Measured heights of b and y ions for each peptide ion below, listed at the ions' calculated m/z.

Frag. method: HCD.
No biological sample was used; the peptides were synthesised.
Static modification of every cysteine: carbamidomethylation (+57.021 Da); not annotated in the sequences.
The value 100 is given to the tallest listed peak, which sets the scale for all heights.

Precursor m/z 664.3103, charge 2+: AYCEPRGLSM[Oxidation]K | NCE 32
804.440 <100.0%> y7
547.260 <76.6%> y9^2+
1093.513 <67.8%> y9
628.792 <56.5%> y10^2+
235.108 <55.5%> b2
395.138 <54.7%> b3
147.113 <38.3%> y1
1034.472 <33.2%> b9
947.440 <32.6%> b8
933.482 <30.9%> y8
294.148 <18.2%> y2
381.180 <15.0%> y3
1181.508 <14.2%> b10
402.723 <12.3%> y7^2+
524.181 <9.8%> b4
551.286 <7.9%> y5
777.335 <6.5%> b6
834.356 <4.5%> b7
707.387 <3.3%> y6
494.264 <3.0%> y4
1256.576 <2.3%> y10
467.245 <2.1%> y8^2+
474.224 <2.0%> b8^2+
517.740 <1.8%> b9^2+

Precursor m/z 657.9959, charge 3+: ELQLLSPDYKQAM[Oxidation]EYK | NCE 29
688.314 <100.0%> y11^2+
644.798 <72.7%> y10^2+
744.856 <47.8%> y12^2+
801.398 <37.3%> y13^2+
658.348 <21.2%> b11^2+
538.758 <20.1%> y8^2+
371.193 <16.2%> b3
310.176 <13.7%> y2
865.427 <12.8%> y14^2+
785.350 <10.0%> y6
243.134 <9.1%> b2
657.291 <8.8%> y5
1288.588 <8.4%> y10
596.271 <7.2%> y9^2+
147.113 <6.5%> y1
1076.508 <5.5%> y8
913.438 <5.4%> b15^2+
913.445 <5.4%> y7
484.277 <5.2%> b4
1375.620 <3.3%> y11
586.254 <2.9%> y4
457.226 <2.3%> y7^2+
1191.535 <2.2%> y9
439.219 <2.1%> y3
597.361 <1.3%> b5
1488.704 <0.8%> y12
921.969 <0.5%> y15^2+

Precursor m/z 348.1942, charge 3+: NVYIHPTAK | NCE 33
416.250 <100.0%> y4
277.158 <36.9%> y5^2+
218.150 <27.7%> y2
319.198 <26.9%> y3
147.113 <25.0%> y1
553.309 <19.1%> y5
208.629 <17.7%> y4^2+
333.700 <13.9%> y6^2+
415.232 <5.7%> y7^2+
666.393 <3.8%> y6
214.119 <2.9%> b2

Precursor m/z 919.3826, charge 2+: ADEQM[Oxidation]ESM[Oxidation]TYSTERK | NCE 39
620.336 <100.0%> y5
187.071 <99.0%> b2
884.447 <90.6%> y7
783.400 <88.5%> y6
303.214 <70.2%> y2
316.114 <47.7%> b3
533.304 <33.5%> y4
432.257 <24.2%> y3
1031.483 <22.5%> y8
1118.515 <22.2%> y9
444.173 <16.8%> b4

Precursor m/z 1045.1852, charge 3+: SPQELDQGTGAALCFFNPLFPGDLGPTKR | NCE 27
940.521 <100.0%> y9
649.367 <40.1%> y12^2+
1297.726 <37.3%> y12
470.764 <35.7%> y9^2+
1290.139 <34.6%> y24^2+
442.193 <31.8%> b4
1168.596 <31.5%> y22^2+
555.277 <23.5%> b5
1087.589 <23.3%> y10
671.420 <22.7%> y6
1346.681 <22.4%> y25^2+
544.298 <19.3%> y10^2+
670.304 <18.0%> b6
1232.626 <17.7%> y23^2+
1089.562 <16.8%> y20^2+
1411.203 <13.5%> y26^2+
798.363 <12.7%> b7
706.388 <9.8%> y13^2+
1155.528 <9.6%> b12
1268.612 <9.5%> b13
1084.491 <9.3%> b11
1025.533 <8.7%> y18^2+
175.119 <8.5%> y1
558.336 <7.7%> y5
933.472 <6.6%> y16^2+
313.151 <6.5%> b3
956.432 <6.1%> b9
185.092 <6.0%> b2
1140.086 <5.9%> y21^2+
1475.232 <5.8%> y27^2+
1200.674 <5.5%> y11
990.014 <5.2%> y17^2+
855.384 <5.2%> b8
1428.642 <4.9%> b14
853.457 <4.6%> y15^2+
1836.822 <4.6%> b17
843.468 <4.5%> y8
1558.838 <4.4%> y14
501.314 <4.0%> y4
779.922 <3.7%> y14^2+
1061.051 <3.1%> y19^2+
1575.711 <2.8%> b15
1013.453 <2.5%> b10
1722.779 <2.4%> b16
1705.906 <2.1%> y15
1865.937 <1.8%> y16
303.214 <1.6%> y2
336.214 <1.3%> y6^2+

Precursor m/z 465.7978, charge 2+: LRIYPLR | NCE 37
175.119 <100.0%> y1
546.340 <76.4%> b4
661.403 <67.5%> y5
548.319 <41.7%> y4
385.256 <36.1%> y3
270.192 <22.4%> b2
756.477 <18.4%> b6
409.256 <11.2%> y6^2+
383.277 <10.5%> b3
322.200 <8.5%> b5^2+
643.393 <7.7%> b5
273.674 <3.8%> b4^2+
288.203 <2.7%> y2
378.742 <0.4%> b6^2+